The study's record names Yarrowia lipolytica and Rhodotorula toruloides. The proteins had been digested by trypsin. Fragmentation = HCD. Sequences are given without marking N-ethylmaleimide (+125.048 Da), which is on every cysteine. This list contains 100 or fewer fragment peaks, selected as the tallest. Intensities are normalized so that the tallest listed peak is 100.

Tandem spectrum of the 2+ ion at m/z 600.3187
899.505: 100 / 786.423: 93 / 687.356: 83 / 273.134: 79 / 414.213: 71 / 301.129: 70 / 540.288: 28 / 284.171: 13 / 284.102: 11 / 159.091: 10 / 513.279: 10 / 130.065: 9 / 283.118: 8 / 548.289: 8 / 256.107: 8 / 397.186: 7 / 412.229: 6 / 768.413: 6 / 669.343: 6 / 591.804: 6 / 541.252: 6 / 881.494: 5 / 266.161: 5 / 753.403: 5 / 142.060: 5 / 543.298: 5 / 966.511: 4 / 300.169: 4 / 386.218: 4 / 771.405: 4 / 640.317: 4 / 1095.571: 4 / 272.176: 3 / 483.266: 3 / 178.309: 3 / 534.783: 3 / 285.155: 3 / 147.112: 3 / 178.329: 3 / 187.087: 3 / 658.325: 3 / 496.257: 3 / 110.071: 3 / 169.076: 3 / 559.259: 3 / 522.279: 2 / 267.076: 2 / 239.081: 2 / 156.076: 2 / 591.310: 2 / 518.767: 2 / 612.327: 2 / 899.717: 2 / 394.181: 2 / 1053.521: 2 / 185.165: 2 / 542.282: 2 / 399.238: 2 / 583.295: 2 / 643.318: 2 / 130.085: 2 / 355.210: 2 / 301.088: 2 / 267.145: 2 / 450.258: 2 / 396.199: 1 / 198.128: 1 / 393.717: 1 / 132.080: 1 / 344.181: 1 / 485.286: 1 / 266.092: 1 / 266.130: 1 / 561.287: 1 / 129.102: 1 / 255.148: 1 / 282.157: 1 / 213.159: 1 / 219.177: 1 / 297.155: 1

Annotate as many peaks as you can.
{"147.112": "y1", "284.171": "y2", "355.210": "y3", "412.229": "y4", "483.266": "y5", "540.288": "y6", "687.356": "y7", "344.181": "y7²⁺", "786.423": "y8", "393.717": "y8²⁺", "899.505": "y9", "450.258": "y9²⁺", "543.298": "y10²⁺", "301.129": "b2", "414.213": "b3", "513.279": "b4", "1053.521": "b10", "129.102": "y1-H2O", "130.085": "y1-NH3", "266.161": "y2-H2O", "267.145": "y2-NH3", "534.783": "y10-NH3²⁺", "283.118": "b2-H2O", "284.102": "b2-NH3", "396.199": "b3-H2O", "397.186": "b3-NH3", "496.257": "b4-NH3", "643.318": "b5-NH3", "273.134": "a2", "386.218": "a3", "485.286": "a4", "591.310": "precursor-H2O²⁺", "591.804": "precursor-NH3²⁺", "185.165": "int. LV-CO", "213.159": "int. LV", "272.176": "int. WL-CO", "300.169": "int. WL", "399.238": "int. WLV", "110.071": "imm. H", "159.091": "imm. W"}

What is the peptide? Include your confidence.
1. NWLVFGAGAHK (99%)

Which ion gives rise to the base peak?
Ion: y9. m/z: 899.505. Corresponds to the last 9 residues (LVFGAGAHK), charge 1+.

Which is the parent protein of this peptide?
sterol 22-desaturase (Rt10032_c07g3087, A0A511KFB2, Rhodotorula toruloides), residues 445 to 455; number of other genes with the same peptide: 3.